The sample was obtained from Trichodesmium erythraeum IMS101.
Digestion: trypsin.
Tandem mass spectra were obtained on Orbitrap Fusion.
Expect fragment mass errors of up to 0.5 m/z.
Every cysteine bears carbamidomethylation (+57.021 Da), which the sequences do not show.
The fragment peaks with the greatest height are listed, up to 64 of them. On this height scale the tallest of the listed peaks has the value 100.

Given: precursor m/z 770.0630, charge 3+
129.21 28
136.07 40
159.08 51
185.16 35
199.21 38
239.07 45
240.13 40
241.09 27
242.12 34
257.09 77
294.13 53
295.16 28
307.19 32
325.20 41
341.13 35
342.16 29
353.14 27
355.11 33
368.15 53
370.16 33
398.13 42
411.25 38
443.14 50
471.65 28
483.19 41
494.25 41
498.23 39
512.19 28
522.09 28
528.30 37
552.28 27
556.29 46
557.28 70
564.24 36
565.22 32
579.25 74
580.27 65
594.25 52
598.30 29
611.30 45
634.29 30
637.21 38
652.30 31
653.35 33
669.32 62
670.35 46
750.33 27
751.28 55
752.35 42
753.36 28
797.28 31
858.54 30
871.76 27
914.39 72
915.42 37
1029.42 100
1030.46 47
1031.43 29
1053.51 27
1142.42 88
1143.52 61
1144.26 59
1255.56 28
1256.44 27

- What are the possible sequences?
  #1 AGQWLLQQQILDYGDWVFK (prob. 99%)

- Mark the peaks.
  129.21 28 b3++ or b2
136.07 40 immonium Y
159.08 51 immonium W
185.16 35 ?
199.21 38 ?
239.07 45 b3-H2O
240.13 40 ?
241.09 27 ?
242.12 34 ?
257.09 77 b3
294.13 53 y2
295.16 28 ?
307.19 32 ?
325.20 41 ?
341.13 35 ?
342.16 29 ?
353.14 27 ?
355.11 33 ?
368.15 53 ?
370.16 33 ?
398.13 42 ?
411.25 38 ?
443.14 50 b4
471.65 28 ?
483.19 41 ?
494.25 41 ?
498.23 39 ?
512.19 28 ?
522.09 28 ?
528.30 37 ?
552.28 27 ?
556.29 46 b5
557.28 70 ?
564.24 36 ?
565.22 32 ?
579.25 74 y4
580.27 65 ?
594.25 52 ?
598.30 29 ?
611.30 45 ?
634.29 30 ?
637.21 38 ?
652.30 31 ?
653.35 33 ?
669.32 62 b6
670.35 46 ?
750.33 27 ?
751.28 55 y6
752.35 42 ?
753.36 28 ?
797.28 31 ?
858.54 30 ?
871.76 27 ?
914.39 72 y7
915.42 37 y7 M+1
1029.42 100 y8
1030.46 47 y8 M+1
1031.43 29 ?
1053.51 27 b9
1142.42 88 y9
1143.52 61 y9 M+1
1144.26 59 ?
1255.56 28 y10
1256.44 27 y10 M+1

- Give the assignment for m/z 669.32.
  m/z 669.32: b6, the first 6 residues (AGQWLL), charge 1+.